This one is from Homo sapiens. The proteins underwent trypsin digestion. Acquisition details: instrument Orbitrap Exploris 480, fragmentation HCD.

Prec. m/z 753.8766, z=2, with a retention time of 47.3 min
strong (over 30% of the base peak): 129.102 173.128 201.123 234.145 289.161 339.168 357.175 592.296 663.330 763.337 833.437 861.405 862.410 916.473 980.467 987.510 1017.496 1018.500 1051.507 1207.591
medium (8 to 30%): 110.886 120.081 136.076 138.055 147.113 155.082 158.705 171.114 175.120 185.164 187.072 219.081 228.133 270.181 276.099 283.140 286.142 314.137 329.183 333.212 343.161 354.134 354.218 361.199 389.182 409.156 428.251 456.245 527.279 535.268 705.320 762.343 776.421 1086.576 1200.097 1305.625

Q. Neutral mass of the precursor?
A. That works out to 1505.739 Da: (m/z − 1.00728) × 2.

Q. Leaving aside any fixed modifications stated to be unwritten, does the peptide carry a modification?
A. Yes. To be listed: oxidation on M7.

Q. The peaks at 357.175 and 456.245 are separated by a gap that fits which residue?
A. The match is valine (V): gap 99.070, residue mass 99.068.

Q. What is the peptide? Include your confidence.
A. ADIGVAM(ox)GIAGSDVSK [99%]

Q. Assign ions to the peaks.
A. {"y1-H2O": 129.102, "y1": 147.113, "b2": 187.072, "internal GVA": 228.133, "y2": 234.145, "internal IGV": 270.181, "internal AM(ox)G": 276.099, "internal DIG": 286.142, "a4": 329.183, "y3": 333.212, "b4-H2O": 339.168, "b4": 357.175, "internal AM(ox)GI": 389.182, "a5": 428.251, "b5": 456.245, "b6": 527.279, "y5": 535.268, "y6": 592.296, "y7": 663.330, "y8": 776.421, "y9": 833.437, "y10-CH4SO": 916.473, "y10": 980.467, "y11-CH4SO": 987.510, "y11": 1051.507, "y12-CH4SO": 1086.576, "y13": 1207.591}

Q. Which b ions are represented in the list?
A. b2, b4, b5 and b6.